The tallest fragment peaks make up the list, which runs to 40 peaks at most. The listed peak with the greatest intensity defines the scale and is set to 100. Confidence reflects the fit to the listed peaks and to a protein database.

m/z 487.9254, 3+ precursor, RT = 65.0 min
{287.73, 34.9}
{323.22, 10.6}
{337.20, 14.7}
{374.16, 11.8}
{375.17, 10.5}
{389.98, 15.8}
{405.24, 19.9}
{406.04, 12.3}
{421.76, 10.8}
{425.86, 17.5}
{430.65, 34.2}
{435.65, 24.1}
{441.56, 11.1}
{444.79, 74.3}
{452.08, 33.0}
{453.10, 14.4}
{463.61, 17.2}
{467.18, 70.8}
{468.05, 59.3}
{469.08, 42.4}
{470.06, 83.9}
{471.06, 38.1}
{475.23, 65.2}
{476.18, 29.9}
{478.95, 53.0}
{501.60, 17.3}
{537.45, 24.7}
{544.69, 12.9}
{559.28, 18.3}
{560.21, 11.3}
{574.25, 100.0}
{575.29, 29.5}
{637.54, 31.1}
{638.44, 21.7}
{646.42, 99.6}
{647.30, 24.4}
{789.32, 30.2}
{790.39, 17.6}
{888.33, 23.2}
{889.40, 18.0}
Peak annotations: 374.16 y(3); 475.23 y(4); 574.25 y(5); 287.73 y(5)++; 337.20 y(6)++; 452.08 y(8)++; 501.60 y(9)++; 537.45 y(10)++; 646.42 y(12)++; 559.28 b(6); 789.32 b(8); 888.33 b(9); 444.79 b(9)++; 544.69 b(11)++; 435.65 b(9)-H2O++; 575.29 y(5) iso1; 790.39 b(8) iso1
Likeliest peptide: GISMAVDDVVTNLK (prob. 99%)
Modifications: none
Mass error: -0.1 ppm
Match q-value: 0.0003
Precursor neutral mass: 1460.754 Da

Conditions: For digestion, trypsin was used. Dissociation method: CID. Expect fragment mass errors of up to 0.5 m/z.